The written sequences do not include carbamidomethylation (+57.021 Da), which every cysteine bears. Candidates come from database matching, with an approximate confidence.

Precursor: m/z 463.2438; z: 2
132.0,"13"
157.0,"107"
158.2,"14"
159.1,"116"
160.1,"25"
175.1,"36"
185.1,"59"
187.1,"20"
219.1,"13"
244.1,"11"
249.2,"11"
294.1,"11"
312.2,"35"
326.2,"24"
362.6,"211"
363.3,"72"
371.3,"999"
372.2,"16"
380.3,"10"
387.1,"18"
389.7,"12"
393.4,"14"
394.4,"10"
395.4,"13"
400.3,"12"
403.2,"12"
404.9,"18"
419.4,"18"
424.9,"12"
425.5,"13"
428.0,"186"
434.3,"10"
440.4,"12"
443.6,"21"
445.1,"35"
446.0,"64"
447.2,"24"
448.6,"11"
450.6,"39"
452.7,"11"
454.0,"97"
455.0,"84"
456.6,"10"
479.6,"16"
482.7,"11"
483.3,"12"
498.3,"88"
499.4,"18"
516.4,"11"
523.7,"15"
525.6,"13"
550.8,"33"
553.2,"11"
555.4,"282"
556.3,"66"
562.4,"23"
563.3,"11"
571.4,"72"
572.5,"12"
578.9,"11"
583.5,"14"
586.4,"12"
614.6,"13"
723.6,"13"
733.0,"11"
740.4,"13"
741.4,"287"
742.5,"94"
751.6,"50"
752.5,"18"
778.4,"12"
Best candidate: ALWGWHR
Match confidence: 0.95
Could also be: none in contention
Mods: none; Explained intensity: 64%; Cleavages seen: 6 of 6; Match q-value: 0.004; Protein's organism: Trypanosoma brucei; Neutral mass: 924.473 Da; Termini: one end was not made by the enzyme; Order not fixed by the main ion series: none
Matched peaks: 157.0 = y_1-H2O or a_2 | 159.1 = imm W | 175.1 = y_1 | 185.1 = b_2 | 312.2 = y_2 | 371.3 = b_3 or y_5++ | 428.0 = y_6++ | 498.3 = y_3 | 499.4 = y_3 13C | 555.4 = y_4 | 556.3 = y_4 13C | 741.4 = y_5 | 742.5 = y_5 13C | 751.6 = b_6 | 752.5 = b_6 13C

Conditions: The sample was sourced from Trypanosoma brucei brucei TREU927. Sample conditions: strain: TREU927; material: affinity-purified mitoribosomal small subunit assembly intermediate. Digestion was done with trypsin. Instrument: LTQ Orbitrap Elite. Fragment masses are of low resolution, good to about 0.5 m/z.